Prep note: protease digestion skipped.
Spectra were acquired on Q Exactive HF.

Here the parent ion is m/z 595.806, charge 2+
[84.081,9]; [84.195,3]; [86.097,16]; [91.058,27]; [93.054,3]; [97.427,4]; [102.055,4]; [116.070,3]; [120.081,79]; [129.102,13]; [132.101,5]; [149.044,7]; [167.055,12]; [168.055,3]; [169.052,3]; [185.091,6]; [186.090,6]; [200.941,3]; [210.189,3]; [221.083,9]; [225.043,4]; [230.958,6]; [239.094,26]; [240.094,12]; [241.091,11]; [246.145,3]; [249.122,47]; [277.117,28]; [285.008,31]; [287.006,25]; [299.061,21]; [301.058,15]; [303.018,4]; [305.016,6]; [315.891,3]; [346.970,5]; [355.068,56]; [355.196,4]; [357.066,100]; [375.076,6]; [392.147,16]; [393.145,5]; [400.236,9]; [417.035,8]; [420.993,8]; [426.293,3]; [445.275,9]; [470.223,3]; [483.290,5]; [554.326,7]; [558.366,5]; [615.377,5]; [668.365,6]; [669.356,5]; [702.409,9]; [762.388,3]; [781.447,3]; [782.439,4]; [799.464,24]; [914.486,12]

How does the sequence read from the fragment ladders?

The precursor at m/z 595.806, charge 2+, has a neutral mass of 1189.597 Da.

Beginning at water plus a proton (19.018), read the y ions from the C-terminus:
y1 132.101: +113.083 = L/I
y2 246.145: +114.044 = N
y4 445.275: +199.130 = possibly A + K
y5 558.366: +113.091 = L/I
y6 615.377: +57.011 = G
y7 702.409: +87.032 = S
y8 799.464: +97.055 = P
y9 914.486: +115.022 = D
Mass difference, last y ion to MH+: 276.12 = possibly E + F

b series read N-terminus first; origin at a proton (1.007):
b2 277.117: +276.110 = possibly E + F
b3 392.147: +115.030 = D

These singly charged ions give only part of the sequence: <gap 276.110>DPSGL<gap 199.130>NL. Each L may be isoleucine.

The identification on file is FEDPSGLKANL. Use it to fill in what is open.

FE weighs 276.111, for the gap of 276.110.
KA weighs 199.132, for the gap of 199.130.
Whole peptide: calculated 1189.598 Da, measured 1189.597.

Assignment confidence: 0.99
Labelled peaks: {"y1": 132.101, "y2": 246.145, "y4": 445.275, "y5": 558.366, "y6": 615.377, "y7": 702.409, "y8": 799.464, "y8²⁺": 400.236, "y9": 914.486, "b2": 277.117, "b3": 392.147, "y8-H2O": 781.447, "y8-NH3": 782.439, "a2": 249.122, "internal-PSGL": 355.196, "internal-PSGLK": 483.290, "internal-PSGLKA": 554.326, "immonium K-NH3": 84.081, "immonium L/I": 86.097, "immonium E": 102.055, "immonium F": 120.081}